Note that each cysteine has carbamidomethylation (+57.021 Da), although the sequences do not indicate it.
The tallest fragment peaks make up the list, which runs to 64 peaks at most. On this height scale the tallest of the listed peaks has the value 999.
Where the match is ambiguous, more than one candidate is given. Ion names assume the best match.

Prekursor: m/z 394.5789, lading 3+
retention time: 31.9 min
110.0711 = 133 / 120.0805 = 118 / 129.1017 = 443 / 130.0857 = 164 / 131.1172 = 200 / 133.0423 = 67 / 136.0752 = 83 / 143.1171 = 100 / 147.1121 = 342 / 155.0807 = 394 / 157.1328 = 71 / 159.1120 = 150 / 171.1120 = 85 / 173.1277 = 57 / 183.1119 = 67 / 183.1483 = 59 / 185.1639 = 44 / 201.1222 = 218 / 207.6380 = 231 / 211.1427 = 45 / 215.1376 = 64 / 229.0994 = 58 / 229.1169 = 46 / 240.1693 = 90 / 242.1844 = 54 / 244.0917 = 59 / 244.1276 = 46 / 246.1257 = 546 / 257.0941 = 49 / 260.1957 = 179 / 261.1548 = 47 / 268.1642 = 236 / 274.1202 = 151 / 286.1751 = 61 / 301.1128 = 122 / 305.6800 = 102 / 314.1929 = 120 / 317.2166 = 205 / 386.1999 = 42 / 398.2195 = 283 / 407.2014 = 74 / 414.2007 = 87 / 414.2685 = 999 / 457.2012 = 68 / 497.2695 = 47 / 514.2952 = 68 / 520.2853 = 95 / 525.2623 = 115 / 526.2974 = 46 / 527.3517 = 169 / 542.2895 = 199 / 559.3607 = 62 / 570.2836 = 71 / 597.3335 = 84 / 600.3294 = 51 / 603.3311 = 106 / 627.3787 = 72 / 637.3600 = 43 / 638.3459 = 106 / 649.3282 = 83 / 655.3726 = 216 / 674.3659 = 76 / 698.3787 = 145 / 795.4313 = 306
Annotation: 147.1121 is y1+ +K, 260.1957 is y2+ +I, 317.2166 is y3+ +G, 159.1120 is y3++, 414.2685 is y4+ +P, 207.6380 is y4++, 527.3517 is y5+ +I, 242.1844 is b2+ +IK, 542.2895 is b5+ +DQG, 655.3726 is b6+ +I, 129.1017 is y1-H2O+, 130.0857 is y1-NH3+, 525.2623 is b5-NH3+, 637.3600 is b6-H2O+, 638.3459 is b6-NH3+, 514.2952 is a5+, 627.3787 is a6+, 268.1642 is int IPG, 301.1128 is int DQG
Rank 1: IKDQGIIPGIK
Estimated confidence: 99%
PTMs: none; Precursor mass error: -2.6 ppm; Bond coverage: 7 of 10

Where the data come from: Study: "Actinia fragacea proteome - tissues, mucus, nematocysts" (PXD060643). Organism: Actinia fragacea. Recorded for this sample: extract: SDT buffer protein extract, trypsin digest. Peptides were produced with trypsin as the protease. Instrument and fragmentation method: Q Exactive HF, HCD.